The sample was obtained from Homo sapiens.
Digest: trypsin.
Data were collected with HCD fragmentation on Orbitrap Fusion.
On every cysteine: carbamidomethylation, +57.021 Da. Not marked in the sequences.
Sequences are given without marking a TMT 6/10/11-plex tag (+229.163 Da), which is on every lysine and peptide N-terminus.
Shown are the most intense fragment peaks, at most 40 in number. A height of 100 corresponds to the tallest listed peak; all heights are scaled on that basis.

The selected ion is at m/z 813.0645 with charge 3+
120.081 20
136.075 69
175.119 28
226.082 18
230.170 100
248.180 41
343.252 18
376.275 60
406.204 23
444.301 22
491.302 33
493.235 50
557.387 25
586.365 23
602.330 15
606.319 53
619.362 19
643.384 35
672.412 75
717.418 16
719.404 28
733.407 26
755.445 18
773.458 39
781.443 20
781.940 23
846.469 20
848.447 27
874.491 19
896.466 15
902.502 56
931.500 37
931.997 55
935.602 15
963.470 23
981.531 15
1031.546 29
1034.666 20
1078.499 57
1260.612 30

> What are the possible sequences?
LTLDTEENDVDDEILSGSSR (prob. 0.99)

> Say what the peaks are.
175.119 y1, 230.170 cleaved tag, 343.252 b1, 406.204 y4, 444.301 b2, 493.235 y5, 557.387 b3, 606.319 y6, 672.412 b4, 719.404 y7, 755.445 b5-H2O, 773.458 b5, 848.447 y8, 902.502 b6, 963.470 y9, 1031.546 b7, 1078.499 y10, 1260.612 b9

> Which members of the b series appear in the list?
b1, b2, b3, b4, b5, b6, b7 and b9.

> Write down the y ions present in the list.
y1, y4, y5, y6, y7, y8, y9 and y10.

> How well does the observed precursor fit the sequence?
The calculated value is m/z 813.0642, and the resulting error is +0.4 ppm.